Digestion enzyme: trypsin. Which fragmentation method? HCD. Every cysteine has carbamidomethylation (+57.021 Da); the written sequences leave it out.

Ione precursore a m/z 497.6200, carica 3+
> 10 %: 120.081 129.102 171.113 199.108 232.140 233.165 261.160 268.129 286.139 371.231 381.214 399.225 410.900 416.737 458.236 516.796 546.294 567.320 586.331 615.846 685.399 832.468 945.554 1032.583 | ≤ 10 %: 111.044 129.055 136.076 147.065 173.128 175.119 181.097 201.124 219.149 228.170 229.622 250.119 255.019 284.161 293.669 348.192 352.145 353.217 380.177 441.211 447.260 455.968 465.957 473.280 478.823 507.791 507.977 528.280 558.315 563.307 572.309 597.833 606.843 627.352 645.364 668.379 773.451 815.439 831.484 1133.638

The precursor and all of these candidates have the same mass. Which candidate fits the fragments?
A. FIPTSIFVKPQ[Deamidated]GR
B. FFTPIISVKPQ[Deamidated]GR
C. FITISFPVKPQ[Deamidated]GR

It is A, FIPTSIFVKPQ[Deamidated]GR. Matching the b and y ions to the spectrum gives 19 for A, 8 for B and 10 for C.

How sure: strong, 90%
Fragment ions: 120.081 (imm F); 171.113 (int. PT-CO); 173.128 (int. SI-CO); 175.119 (y1); 181.097 (y3²⁺); 199.108 (int. PT); 201.124 (int. SI); 228.170 (int. VK); 229.622 (y4²⁺); 232.140 (y2); 233.165 (a2); 261.160 (b2); 268.129 (int. PTS-H2O); 286.139 (int. PTS); 293.669 (y5²⁺); 348.192 (int. SIF); 399.225 (int. IPTS); 410.900 (y11³⁺); 416.737 (y7²⁺); 441.211 (y4-NH3); 447.260 (int. SIFV); 458.236 (y4); 473.280 (y8²⁺); 507.791 (y9-H2O²⁺); 516.796 (y9²⁺); 528.280 (b5-H2O); 546.294 (b5); 558.315 (y10-H2O²⁺); 567.320 (y10²⁺); 586.331 (y5); 606.843 (y11-H2O²⁺); 615.846 (y11²⁺); 645.364 (int. PTSIFV); 668.379 (y6-NH3); 685.399 (y6); 815.439 (y7-NH3); 832.468 (y7); 945.554 (y8); 1032.583 (y9); 1133.638 (y10)